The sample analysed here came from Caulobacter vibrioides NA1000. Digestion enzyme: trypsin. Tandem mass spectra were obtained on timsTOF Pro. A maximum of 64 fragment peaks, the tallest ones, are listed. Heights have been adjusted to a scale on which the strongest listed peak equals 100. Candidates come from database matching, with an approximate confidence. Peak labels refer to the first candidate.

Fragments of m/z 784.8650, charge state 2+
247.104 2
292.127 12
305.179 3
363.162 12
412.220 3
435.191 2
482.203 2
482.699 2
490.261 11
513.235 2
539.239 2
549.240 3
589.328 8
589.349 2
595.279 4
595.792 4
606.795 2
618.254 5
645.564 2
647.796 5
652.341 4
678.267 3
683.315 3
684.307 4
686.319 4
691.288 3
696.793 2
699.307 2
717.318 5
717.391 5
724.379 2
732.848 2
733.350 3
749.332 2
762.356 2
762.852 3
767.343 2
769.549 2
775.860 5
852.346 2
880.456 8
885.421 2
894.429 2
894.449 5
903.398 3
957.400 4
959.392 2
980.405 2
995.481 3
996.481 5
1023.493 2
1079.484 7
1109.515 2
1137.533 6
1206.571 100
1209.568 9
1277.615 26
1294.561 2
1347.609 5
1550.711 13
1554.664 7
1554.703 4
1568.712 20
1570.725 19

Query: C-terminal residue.
Residue: lysine (K).

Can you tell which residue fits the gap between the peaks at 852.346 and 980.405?
The gap amounts to 128.059; the matching residue is glutamine (Q) at residue mass 128.059.

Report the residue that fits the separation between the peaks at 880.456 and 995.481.
The gap is 115.025, which matches aspartate (D), residue mass 115.027.

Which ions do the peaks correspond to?
ion	m/z
y3 +TGK	305.179
y5 +GQ	490.261
y6 +V	589.328
y7 +Q	717.391
y8 +Y	880.456
y9 +D	995.481
y10 +N	1109.515
y11 +P	1206.571
y12 +A	1277.615
b3 +AGY	292.127
b4 +A	363.162
b8	852.346
b9 +Q	980.405
b10 +V	1079.484
y11-NH3++	595.279
b13-H2O	1347.609
precursor-H2O++	775.860
int. PNDYQ	618.254
int. PNDYQV	717.318

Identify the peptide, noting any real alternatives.
AGYAPNDYQVGQTGK [0.99]

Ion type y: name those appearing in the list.
y3, y5, y6, y7, y8, y9, y10, y11 and y12.

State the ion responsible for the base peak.
The identity of the m/z 1206.571 peak is y11: the last 11 residues (PNDYQVGQTGK), charge 1+.